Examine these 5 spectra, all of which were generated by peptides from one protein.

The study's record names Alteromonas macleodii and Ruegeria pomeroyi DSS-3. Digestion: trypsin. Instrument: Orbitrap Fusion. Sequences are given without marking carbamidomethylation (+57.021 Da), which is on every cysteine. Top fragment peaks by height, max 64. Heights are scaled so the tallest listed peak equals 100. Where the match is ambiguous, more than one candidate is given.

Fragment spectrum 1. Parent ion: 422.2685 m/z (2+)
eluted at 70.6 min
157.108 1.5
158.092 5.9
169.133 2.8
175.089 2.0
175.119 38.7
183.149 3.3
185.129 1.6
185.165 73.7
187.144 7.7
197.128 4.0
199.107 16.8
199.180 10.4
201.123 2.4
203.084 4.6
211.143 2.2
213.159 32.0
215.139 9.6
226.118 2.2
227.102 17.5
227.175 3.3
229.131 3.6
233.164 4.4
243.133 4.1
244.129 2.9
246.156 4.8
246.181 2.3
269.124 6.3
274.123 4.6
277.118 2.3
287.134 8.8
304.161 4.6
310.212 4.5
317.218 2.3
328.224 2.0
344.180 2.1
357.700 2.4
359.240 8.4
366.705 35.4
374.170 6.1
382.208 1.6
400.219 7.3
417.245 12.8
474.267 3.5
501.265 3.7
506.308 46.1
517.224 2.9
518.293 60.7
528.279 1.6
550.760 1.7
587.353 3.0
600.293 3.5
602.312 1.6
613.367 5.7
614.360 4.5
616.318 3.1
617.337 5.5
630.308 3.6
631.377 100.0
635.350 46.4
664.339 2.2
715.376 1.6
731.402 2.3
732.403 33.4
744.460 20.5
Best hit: VLITLER, probability 0.99
What each peak is: 631.377 -> y5; 185.165 -> a2; 518.293 -> y4; 175.119 -> y1; 213.159 -> b2; 744.460 -> y6; 417.245 -> y3; 199.180 -> int(LI-CO); 215.139 -> int(IT); 287.134 -> y2-NH3; 187.144 -> int(IT-CO); 400.219 -> y3-NH3; 158.092 -> y1-NH3; 613.367 -> y5-H2O; 304.161 -> y2; 310.212 -> int(LIT-H2O); 243.133 -> int(LE); 197.128 -> int(IT-H2O); 501.265 -> y4-NH3; 227.175 -> int(LI); 344.180 -> int(TLE); 328.224 -> int(LIT); 157.108 -> y1-H2O
Likely also present: IPEFIAR/2 at m/z 423.25, with 211.143 -> b2; 246.156 -> y2; 359.240 -> y3; 506.308 -> y4; 635.350 -> y5; 732.403 -> y6

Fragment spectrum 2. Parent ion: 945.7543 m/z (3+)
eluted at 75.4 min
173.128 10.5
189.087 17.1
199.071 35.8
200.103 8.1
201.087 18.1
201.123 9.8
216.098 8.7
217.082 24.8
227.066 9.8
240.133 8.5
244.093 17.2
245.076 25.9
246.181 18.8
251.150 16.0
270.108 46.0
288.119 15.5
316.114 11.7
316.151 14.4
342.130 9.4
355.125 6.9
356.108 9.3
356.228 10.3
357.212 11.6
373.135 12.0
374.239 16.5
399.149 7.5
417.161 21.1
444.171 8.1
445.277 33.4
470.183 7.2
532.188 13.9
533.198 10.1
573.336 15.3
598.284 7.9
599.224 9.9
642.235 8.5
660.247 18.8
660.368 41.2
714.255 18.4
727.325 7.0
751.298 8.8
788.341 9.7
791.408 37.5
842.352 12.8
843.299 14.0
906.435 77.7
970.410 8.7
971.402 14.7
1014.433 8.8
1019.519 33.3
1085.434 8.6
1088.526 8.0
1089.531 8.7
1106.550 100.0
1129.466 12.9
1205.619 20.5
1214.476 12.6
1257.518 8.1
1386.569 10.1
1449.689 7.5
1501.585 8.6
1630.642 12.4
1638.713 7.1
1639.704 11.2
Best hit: DTAEDQKPEDQEDEVSLDMSQAQVK, probability 0.99
What each peak is: 1106.550 -> y10; 906.435 -> y8; 270.108 -> b3-H2O; 660.368 -> y6; 791.408 -> y7; 199.071 -> b2-H2O; 445.277 -> y4; 1019.519 -> y9; 245.076 -> int(ED); 217.082 -> b2; 417.161 -> b4; 1205.619 -> y11; 246.181 -> y2; 660.247 -> b6; 714.255 -> int(PEDQED); 201.087 -> int(AE); 244.093 -> int(DQ); 189.087 -> a2; 374.239 -> y3; 288.119 -> b3; 573.336 -> y5; 316.151 -> int(EVS); 532.188 -> b5; 1129.466 -> b10; 1630.642 -> b14; 373.135 -> int(EDQ); 316.114 -> int(AED); 357.212 -> y3-NH3; 173.128 -> int(SL-CO); 356.228 -> y3-H2O; 1386.569 -> b12; 227.066 -> int(ED-H2O); 201.123 -> int(SL); 788.341 -> b7; 342.130 -> int(PED); 751.298 -> b13^2; 1014.433 -> b9; 1089.531 -> y10-NH3; 216.098 -> int(SQ); 1501.585 -> b13; 642.235 -> b6-H2O; 200.103 -> int(QA); 1257.518 -> b11; 444.171 -> int(AEDQ); 1449.689 -> y13; 399.149 -> b4-H2O; 355.125 -> int(EDQ-H2O)

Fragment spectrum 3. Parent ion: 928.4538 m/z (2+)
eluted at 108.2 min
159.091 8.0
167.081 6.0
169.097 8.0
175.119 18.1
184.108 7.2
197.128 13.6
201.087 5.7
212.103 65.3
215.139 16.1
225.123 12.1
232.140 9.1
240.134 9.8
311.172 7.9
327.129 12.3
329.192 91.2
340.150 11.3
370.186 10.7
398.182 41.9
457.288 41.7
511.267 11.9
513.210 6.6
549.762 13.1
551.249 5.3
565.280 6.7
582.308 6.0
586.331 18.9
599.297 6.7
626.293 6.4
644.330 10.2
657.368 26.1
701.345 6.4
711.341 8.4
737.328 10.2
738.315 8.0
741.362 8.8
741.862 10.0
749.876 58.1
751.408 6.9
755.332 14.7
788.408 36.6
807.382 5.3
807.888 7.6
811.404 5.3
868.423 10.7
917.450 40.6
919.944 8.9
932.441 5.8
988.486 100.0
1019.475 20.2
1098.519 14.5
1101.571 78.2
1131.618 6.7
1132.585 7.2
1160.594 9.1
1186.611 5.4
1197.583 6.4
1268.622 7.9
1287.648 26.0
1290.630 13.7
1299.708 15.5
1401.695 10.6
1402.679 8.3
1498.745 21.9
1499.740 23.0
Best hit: ELDPNWLAEMAEKPGR, probability 0.99
What each peak is: 988.486 -> y9; 329.192 -> y3; 1101.571 -> y10; 212.103 -> int(PN); 749.876 -> y13^2; 398.182 -> int(PNW); 457.288 -> y4; 917.450 -> y8; 788.408 -> y7; 657.368 -> y6; 1287.648 -> y11; 1499.740 -> y13 isotope; 1498.745 -> y13; 586.331 -> y5; 175.119 -> y1; 215.139 -> a2; 755.332 -> b6; 327.129 -> int(DPN); 225.123 -> b2-H2O; 511.267 -> int(PNWL); 340.150 -> b3-H2O; 868.423 -> b7; 1401.695 -> y12; 737.328 -> b6-H2O; 644.330 -> y11^2; 741.862 -> y13-NH3^2 isotope; 232.140 -> y2; 919.944 -> precursor-NH3^2; 741.362 -> y13-NH3^2; 711.341 -> int(PNWLAE); 159.091 -> immonium W; 738.315 -> b6-NH3; 807.888 -> y14^2 isotope; 184.108 -> int(PN-CO); 513.210 -> int(DPNW); 701.345 -> y12^2; 201.087 -> int(AE); 551.249 -> b5-H2O; 807.382 -> y14^2

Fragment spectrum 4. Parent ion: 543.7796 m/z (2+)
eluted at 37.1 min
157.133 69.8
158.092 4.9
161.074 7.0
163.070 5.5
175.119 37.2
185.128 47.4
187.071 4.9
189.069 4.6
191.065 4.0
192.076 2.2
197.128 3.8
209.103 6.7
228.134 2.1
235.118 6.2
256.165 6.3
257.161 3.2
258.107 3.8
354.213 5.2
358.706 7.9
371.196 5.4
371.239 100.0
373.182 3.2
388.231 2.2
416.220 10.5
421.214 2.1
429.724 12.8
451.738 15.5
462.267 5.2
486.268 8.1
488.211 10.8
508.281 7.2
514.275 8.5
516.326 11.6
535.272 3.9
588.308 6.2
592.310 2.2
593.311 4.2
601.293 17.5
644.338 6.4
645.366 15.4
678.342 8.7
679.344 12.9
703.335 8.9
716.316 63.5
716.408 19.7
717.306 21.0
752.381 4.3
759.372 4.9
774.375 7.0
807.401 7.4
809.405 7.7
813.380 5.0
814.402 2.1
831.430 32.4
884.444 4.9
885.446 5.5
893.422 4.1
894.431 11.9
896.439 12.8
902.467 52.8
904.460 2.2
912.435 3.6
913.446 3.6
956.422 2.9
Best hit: LDRTDDPVR, probability 0.99
What each peak is: 371.239 -> y3; 716.316 -> b6; 175.119 -> y1; 601.293 -> b5; 429.724 -> y7^2; 894.431 -> b8-H2O; 488.211 -> int(DRTD); 486.268 -> b4; 885.446 -> a8 isotope; 354.213 -> y3-NH3; 813.380 -> b7; 158.092 -> y1-NH3; 884.444 -> a8; 535.272 -> precursor-NH3^2; 913.446 -> b8 isotope; 912.435 -> b8; 373.182 -> int(DRT); 257.161 -> y2-NH3; 421.214 -> y7-NH3^2
Likely also present: ALADAENVRK/2 at m/z 543.80, with 185.128 -> b2; 256.165 -> b3; 516.326 -> y4; 645.366 -> y5; 716.408 -> y6; 831.430 -> y7; 902.467 -> y8

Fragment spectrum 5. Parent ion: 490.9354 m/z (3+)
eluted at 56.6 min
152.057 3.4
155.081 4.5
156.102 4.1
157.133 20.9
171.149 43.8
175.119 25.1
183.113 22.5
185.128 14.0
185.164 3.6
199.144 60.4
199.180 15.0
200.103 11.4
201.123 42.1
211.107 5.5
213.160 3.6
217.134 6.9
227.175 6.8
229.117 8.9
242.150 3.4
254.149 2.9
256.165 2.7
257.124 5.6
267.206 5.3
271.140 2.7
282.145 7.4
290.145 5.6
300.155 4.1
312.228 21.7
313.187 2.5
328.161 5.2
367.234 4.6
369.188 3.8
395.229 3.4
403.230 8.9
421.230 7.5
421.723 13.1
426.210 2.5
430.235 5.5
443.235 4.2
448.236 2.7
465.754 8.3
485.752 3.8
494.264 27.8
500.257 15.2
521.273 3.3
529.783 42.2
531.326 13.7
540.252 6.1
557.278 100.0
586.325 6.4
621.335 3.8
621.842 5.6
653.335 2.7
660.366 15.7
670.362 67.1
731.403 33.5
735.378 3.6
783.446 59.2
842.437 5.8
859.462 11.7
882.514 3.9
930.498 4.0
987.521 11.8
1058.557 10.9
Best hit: EVALAGAQAEKLDR, probability 0.99
What each peak is: 529.783 -> y10^2; 201.123 -> a2; 731.403 -> y6; 494.264 -> y9^2; 175.119 -> y1; 660.366 -> y5; 531.326 -> y4; 421.723 -> y7-NH3^2; 987.521 -> y9; 859.462 -> y7; 200.103 -> int(AGA); 1058.557 -> y10; 229.117 -> b2; 403.230 -> y3; 465.754 -> y8^2; 421.230 -> y7-H2O^2; 282.145 -> b3-H2O; 586.325 -> y11^2; 842.437 -> y7-NH3; 257.124 -> int(GAQ); 621.842 -> y12^2; 290.145 -> y2; 430.235 -> y7^2; 211.107 -> b2-H2O; 328.161 -> int(AGAQ); 300.155 -> b3; 930.498 -> y8; 485.752 -> y9-NH3^2; 395.229 -> b4-H2O; 242.150 -> int(LAG); 521.273 -> y10-NH3^2; 271.140 -> int(AQA); 256.165 -> int(ALA); 313.187 -> int(ALAG)
Likely also present: VVILGGGPNR/2 at m/z 491.30, with 199.144 -> b2; 312.228 -> b3; 443.235 -> y4; 500.257 -> y5; 557.278 -> y6; 670.362 -> y7; 783.446 -> y8; 882.514 -> y9

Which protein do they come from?
RNA polymerase sigma factor RpoD (rpoD, Q5LSL7, Ruegeria pomeroyi).

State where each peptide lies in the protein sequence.
DTAEDQKPEDQEDEVSLDMSQAQVK (5-29), EVALAGAQAEKLDR (99-112), LDRTDDPVR (110-118), VLITLER (252-258), ELDPNWLAEMAEKPGR (356-371).

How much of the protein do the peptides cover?
68 of 660 residues (10%).